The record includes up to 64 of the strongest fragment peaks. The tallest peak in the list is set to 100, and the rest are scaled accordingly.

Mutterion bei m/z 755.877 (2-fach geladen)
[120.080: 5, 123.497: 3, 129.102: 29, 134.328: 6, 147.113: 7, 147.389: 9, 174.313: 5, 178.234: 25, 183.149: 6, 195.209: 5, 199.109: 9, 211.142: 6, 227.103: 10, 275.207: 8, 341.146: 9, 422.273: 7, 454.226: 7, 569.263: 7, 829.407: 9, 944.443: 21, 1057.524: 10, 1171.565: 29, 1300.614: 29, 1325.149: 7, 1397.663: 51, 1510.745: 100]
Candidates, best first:
- LPNEISTM[+15.9949]VDTFK [0.90]
PTMs: oxidation on M8; Elemental formula: C66H107N15O23S; Calculated mass: 1509.7385 Da; Backbone bonds with an ion: 5 of 12; Taxon: Trichoplusia ni; Precursor neutral mass: 1509.739 Da; Order not shown by the fragments: N3-E4, S6-F12
Peak annotations:
  120.080 F immonium
  129.102 y1-H2O
  147.113 y1
  183.149 a2
  211.142 b2
  341.146 internal-PNE
  454.226 b4
  944.443 y8
  1057.524 y9
  1300.614 y11
  1397.663 y12
  1510.745 p

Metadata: Organisms in this study: Spodoptera frugiperda and Trichoplusia ni. Experimental condition: strain: High Five; material: cells; extract: tryptic peptides, high pH reversed-phase prefractionated; method: MaxQuant Andromeda peak list, HCD FTMS. The proteins were cleaved with trypsin. Peaks come from MaxQuant's processed lists, in which most multiply charged fragments are given as 1+.